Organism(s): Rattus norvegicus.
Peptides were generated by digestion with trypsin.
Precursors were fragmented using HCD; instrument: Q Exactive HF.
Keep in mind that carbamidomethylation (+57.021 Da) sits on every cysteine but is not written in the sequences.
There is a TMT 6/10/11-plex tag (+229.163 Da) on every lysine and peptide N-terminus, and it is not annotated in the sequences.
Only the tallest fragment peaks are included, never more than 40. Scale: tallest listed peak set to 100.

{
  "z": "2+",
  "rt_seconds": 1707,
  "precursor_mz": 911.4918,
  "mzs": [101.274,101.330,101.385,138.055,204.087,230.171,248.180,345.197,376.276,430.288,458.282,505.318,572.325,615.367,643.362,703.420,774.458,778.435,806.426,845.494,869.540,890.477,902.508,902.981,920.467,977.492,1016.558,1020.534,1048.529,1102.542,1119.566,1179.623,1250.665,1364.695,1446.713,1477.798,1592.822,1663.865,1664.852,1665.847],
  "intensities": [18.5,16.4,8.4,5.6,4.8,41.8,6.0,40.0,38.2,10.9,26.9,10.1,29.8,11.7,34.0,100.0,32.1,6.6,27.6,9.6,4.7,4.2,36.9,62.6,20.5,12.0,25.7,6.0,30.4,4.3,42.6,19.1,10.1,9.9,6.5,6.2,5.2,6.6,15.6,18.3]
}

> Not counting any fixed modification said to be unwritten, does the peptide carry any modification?
No modification to report.

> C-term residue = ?
K, that is, lysine.

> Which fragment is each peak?
tag ion 230.171
b1 345.197
y1 376.276
a2 430.288
b2 458.282
y2 505.318
b3 572.325
a4 615.367
b4 643.362
y4 703.420
y5 774.458
a5 778.435
b5 806.426
y6 845.494
y7 902.508
precursor-17^2+ 902.981
b6 920.467
b7 977.492
y8 1016.558
a8 1020.534
b8 1048.529
b9-17 1102.542
b9 1119.566
y9 1179.623
y10 1250.665
y11 1364.695
b12 1446.713
y12 1477.798

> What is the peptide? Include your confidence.
DINAYNGAAPTEK (0.99)

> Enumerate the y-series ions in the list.
y1, y2, y4, y5, y6, y7, y8, y9, y10, y11 and y12.

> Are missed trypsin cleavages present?
Zero.